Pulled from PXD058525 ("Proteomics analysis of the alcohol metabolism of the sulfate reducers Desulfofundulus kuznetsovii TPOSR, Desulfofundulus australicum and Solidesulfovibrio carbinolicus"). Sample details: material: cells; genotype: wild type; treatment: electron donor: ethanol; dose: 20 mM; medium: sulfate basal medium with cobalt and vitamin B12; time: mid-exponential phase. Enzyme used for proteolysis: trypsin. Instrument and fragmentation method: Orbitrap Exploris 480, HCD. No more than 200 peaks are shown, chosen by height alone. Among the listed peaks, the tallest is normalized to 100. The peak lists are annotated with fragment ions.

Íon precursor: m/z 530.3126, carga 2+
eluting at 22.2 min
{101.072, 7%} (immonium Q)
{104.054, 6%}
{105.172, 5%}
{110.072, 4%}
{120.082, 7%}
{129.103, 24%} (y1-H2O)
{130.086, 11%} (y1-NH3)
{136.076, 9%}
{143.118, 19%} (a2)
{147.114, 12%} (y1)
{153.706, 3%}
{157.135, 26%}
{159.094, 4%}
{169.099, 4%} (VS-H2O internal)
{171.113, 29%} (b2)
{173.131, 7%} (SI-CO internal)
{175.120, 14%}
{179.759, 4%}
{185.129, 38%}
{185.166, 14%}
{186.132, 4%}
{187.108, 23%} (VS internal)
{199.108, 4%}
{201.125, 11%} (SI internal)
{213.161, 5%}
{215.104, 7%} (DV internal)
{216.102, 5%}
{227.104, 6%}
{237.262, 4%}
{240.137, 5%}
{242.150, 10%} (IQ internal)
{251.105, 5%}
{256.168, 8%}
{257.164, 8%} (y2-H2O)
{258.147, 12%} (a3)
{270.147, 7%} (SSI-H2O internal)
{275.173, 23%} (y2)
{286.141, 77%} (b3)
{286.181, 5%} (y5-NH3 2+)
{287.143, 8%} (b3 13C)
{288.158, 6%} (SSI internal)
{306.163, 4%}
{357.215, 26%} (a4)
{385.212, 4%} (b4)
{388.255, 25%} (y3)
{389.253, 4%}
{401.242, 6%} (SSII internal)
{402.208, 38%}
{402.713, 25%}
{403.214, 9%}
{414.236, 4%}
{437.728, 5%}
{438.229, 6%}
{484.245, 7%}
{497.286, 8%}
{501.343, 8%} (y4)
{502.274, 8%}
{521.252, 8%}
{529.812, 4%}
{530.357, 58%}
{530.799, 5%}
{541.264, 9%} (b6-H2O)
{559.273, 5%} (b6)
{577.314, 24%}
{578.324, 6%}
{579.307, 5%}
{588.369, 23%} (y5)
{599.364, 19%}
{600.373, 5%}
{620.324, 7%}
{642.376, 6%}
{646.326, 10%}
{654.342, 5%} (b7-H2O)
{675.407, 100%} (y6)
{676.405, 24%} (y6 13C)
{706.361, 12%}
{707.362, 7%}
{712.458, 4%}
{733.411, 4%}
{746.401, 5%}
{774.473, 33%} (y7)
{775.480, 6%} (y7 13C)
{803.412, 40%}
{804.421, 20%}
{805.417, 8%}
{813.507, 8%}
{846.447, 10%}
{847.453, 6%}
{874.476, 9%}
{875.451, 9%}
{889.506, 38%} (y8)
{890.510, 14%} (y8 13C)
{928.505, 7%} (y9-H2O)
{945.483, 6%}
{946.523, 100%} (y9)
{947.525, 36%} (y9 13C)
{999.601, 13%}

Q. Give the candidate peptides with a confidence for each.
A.
#1 LGDVSSIIQK: 90%

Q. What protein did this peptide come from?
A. Adenylosuccinate synthetase (purA, A0A4P6HPE7, Solidesulfovibrio carbinolicus), residues 214 to 223.

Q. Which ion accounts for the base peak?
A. Peak at m/z 675.407, assigned y6: the last 6 residues (SSIIQK), charge 1+.

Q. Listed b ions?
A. b2, b3, b4 and b6.